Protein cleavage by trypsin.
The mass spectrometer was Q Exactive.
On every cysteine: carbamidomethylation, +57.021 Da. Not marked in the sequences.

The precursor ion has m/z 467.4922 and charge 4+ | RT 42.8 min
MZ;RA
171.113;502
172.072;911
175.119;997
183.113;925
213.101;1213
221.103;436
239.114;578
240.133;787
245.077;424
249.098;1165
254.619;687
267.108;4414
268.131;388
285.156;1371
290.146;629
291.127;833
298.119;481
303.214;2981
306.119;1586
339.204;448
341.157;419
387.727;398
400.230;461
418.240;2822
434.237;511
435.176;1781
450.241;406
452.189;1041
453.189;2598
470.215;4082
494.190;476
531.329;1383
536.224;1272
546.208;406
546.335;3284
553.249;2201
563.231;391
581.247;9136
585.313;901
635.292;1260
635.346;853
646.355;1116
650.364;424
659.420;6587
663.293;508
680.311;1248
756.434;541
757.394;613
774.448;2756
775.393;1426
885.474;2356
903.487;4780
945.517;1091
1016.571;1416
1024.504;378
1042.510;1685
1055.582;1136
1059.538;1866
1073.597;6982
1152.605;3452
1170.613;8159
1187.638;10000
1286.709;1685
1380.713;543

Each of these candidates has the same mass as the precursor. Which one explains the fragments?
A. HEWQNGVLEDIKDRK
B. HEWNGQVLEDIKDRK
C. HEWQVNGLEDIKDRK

C

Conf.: very high
Ion assignments: 171.113 int(GL) | 172.072 int(NG) | 239.114 a2 | 245.077 int(ED) | 249.098 b2-18 | 267.108 b2 | 285.156 int(NGL) | 291.127 b4(2+) | 303.214 y2 | 387.727 y6(2+) | 400.230 y3-18 | 418.240 y3 | 435.176 b3-18 | 453.189 b3 | 546.335 y4 | 553.249 a4 | 563.231 b4-18 | 581.247 b4 | 585.313 y10-18(2+) | 635.346 y11-17(2+) | 659.420 y5 | 663.293 b5-17 | 680.311 b5 | 756.434 y6-18 | 774.448 y6 | 885.474 y7-18 | 903.487 y7 | 1016.571 y8 | 1055.582 y9-18 | 1073.597 y9 | 1170.613 y10-17 | 1187.638 y10 | 1286.709 y11